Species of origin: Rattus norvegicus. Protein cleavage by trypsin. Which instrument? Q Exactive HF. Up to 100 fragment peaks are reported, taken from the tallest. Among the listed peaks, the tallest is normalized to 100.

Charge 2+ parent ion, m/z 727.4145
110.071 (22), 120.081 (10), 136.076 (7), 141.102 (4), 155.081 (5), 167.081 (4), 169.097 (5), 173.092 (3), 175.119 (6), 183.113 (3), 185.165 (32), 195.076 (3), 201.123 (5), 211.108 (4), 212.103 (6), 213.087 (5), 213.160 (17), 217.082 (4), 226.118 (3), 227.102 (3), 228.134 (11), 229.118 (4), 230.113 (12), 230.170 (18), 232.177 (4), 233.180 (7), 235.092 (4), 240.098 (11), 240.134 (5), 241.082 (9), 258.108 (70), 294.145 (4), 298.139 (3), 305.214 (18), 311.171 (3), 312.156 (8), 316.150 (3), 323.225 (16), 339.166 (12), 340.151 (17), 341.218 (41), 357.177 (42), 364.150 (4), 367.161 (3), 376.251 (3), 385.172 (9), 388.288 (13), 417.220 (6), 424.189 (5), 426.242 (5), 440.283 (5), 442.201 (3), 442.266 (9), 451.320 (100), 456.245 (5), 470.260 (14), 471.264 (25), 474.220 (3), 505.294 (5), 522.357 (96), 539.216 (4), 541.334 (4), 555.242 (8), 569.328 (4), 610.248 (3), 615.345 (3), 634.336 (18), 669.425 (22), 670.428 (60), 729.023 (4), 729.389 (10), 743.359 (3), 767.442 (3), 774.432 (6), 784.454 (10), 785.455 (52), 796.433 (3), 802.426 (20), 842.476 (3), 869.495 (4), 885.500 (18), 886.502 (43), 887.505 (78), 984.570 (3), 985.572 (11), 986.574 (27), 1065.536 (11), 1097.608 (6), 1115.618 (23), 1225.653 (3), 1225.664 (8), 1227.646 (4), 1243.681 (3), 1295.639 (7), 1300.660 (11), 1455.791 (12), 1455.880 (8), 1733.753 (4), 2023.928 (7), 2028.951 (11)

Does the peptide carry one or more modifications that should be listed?
Yes, namely a TMTpro tag on K10.

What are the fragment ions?
y1 +K(tmtpro) at 451.320, y2 +A at 522.357, y3 +F at 669.425, y4 +D at 784.454, y5 +T at 885.500, y6 +V at 984.570, b2 +LV at 213.160, b3 +Q at 341.218, b4 +E at 470.260, b5 +V at 569.328, a2 at 185.165, a4 at 442.266, a5 at 541.334, internal-VTD-H2O at 298.139, internal-VTD at 316.150, internal-VQE-H2O at 339.166, internal-VQE at 357.177, internal-TDF at 364.150, internal-VQEV at 456.245, Imm-F at 120.081, whole tag at 305.214

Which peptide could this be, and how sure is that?
LVQEVTDFAK(tmtpro)
Confidence: very high
Alternative assignments: none close

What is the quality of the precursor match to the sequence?
From the calculated m/z, 727.4147, an error of -0.3 ppm follows.

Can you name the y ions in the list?
y1, y2, y3, y4, y5 and y6.